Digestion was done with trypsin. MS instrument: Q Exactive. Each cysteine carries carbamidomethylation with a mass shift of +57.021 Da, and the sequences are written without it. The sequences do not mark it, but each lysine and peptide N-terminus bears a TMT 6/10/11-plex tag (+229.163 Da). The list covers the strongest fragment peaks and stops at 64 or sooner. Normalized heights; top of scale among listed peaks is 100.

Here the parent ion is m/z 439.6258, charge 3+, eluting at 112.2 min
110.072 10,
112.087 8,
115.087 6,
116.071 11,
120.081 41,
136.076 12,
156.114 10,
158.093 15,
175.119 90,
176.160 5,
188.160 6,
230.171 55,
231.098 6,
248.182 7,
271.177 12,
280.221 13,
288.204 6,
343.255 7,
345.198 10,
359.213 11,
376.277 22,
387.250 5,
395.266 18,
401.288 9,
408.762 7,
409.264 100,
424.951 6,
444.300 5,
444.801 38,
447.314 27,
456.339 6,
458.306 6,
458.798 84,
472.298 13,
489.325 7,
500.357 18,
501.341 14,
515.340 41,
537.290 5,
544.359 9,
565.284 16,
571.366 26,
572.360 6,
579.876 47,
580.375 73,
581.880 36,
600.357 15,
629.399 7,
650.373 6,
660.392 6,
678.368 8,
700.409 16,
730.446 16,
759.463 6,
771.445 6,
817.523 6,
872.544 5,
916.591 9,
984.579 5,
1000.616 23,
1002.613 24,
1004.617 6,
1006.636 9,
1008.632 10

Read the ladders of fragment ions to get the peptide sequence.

The precursor is at m/z 439.6258, its charge is 3+, and its neutral mass is 1315.856 Da.

y series | from C-terminus | start H2O + H+ (19.018):
y1 175.119: +156.101 = R
y2 288.204: +113.085 = L/I
y3 401.288: +113.084 = L/I
y4 500.357: +99.069 = V
y5 629.399: +129.042 = E
y6 730.446: +101.047 = T
Intact peptide (MH+) less the final y ion: 586.42 = K(+229.16) with the terminal +229.16

b series, N-terminal end first, starting from the mass of a proton (1.007):
b ion 817.523: +816.516 = a stretch that the mass alone does not identify
b ion 916.591: +99.068 = V
Gap from the last b ion to MH+ - H2O: 382.26 = a stretch that the mass alone does not identify

Calculated mass 1315.859 Da; matched peptide KTEVIIR. Telling L from I takes more than these masses.

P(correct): 0.99
Marked peaks:
- 112.087: immonium R-NH3
- 158.093: y1-NH3
- 175.119: y1
- 230.171: tag ion
- 271.177: y2-NH3
- 288.204: y2
- 401.288: y3
- 409.264: b3^2
- 458.798: b4^2
- 500.357: y4
- 515.340: b5^2
- 629.399: y5
- 730.446: y6
- 817.523: b3
- 916.591: b4